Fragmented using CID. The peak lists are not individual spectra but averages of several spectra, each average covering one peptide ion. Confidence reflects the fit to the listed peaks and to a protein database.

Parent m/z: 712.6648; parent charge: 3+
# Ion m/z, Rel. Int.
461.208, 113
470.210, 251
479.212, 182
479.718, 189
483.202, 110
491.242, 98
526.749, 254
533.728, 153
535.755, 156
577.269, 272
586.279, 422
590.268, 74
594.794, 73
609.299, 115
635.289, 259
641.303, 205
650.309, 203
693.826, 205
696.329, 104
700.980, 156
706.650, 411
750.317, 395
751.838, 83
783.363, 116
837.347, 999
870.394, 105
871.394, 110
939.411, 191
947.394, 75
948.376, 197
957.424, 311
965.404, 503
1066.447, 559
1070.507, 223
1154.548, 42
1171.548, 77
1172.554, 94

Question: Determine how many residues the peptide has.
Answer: 20 residues in total.

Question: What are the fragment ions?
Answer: 491.242: y4, 635.289: y6 +GS, 750.317: y7 +D, 837.347: y8 +S, 965.404: y9 +Q, 483.202: y9++, 1066.447: y10 +T, 533.728: y10++, 590.268: y11++ +L, 609.299: b5, 696.329: b6 +S, 783.363: b7 +S, 870.394: b8 +S, 957.424: b9 +S, 479.212: b9++, 1070.507: b10 +L, 535.755: b10++, 1171.548: b11 +T, 586.279: b11++, 650.309: b12++ +Q, 693.826: b13++ +S, 947.394: y9-H2O, 948.376: y9-NH3, 939.411: b9-H2O, 470.210: b9-H2O++, 526.749: b10-H2O++, 577.269: b11-H2O++, 641.303: b12-H2O++, 706.650: p-H2O+++, 479.718: b9++ M+1, 871.394: b8 M+1, 1172.554: b11 M+1

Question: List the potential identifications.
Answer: RHDSLSSSSLTQSDGSDQTK
Est. probability: 99%
Close rivals: none

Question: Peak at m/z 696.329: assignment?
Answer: m/z 696.329 is identified as b6, representing the first 6 residues (RHDSLS), charge 1+.

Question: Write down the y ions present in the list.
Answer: y4, y6, y7, y8, y9, y10 and y11.

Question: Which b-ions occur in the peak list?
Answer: b5, b6, b7, b8, b9, b10, b11, b12 and b13.